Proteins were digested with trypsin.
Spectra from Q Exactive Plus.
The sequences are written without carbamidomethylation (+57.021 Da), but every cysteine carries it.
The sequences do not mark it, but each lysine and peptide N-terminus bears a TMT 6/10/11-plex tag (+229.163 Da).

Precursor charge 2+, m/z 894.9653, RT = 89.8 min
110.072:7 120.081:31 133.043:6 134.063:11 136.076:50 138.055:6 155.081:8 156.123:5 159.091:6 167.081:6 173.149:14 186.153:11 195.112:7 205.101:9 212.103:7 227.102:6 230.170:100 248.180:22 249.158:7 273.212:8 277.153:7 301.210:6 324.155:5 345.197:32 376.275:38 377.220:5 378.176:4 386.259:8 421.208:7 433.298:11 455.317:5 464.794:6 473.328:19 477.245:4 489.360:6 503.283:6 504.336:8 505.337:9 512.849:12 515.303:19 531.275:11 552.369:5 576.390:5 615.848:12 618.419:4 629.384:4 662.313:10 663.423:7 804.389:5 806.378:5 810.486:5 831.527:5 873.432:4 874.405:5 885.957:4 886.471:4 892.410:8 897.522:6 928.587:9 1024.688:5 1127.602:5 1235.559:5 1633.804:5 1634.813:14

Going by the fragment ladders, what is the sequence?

The neutral mass is 1787.916 Da for the 2+ precursor at m/z 894.9653.

We read the y series from the C-terminus, starting from water plus a proton (19.018):
y1 376.275: +357.257 = K(+229.16)
y2 489.360: +113.085 = L/I
y3 576.390: +87.030 = S
y4 663.423: +87.033 = S
y5 810.486: +147.063 = F
y6 897.522: +87.036 = S
y8 1127.602: +230.080 = a mass that would fit E + T
Mass difference, last y ion to MH+: 661.32 = a gap that this step does not resolve

b series, read from the N-terminus, beginning at a proton (1.007):
b1 345.197: +344.190 = D with the terminal +229.16
b2 531.275: +186.078 = W
b3 662.313: +131.038 = M
b5 892.410: +230.097 = a mass that would fit E + T, or M + V

Putting the steps together: DWM(230.097 Da)SFSSLK. This is not a full sequence. Any L could be I.

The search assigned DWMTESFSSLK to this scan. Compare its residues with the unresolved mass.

TE weighs 230.090, for the gap of 230.097.
Whole peptide: calculated 1787.917 Da, measured 1787.916.

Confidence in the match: confident
Annotated peaks: 376.275 [y1], 489.360 [y2], 576.390 [y3], 663.423 [y4], 810.486 [y5], 897.522 [y6], 1127.602 [y8], 345.197 [b1], 531.275 [b2], 662.313 [b3], 892.410 [b5], 874.405 [b5-H2O], 503.283 [a2], 885.957 [prec-H2O 2+], 120.081 [immonium F], 159.091 [immonium W], 230.170 [tag ion]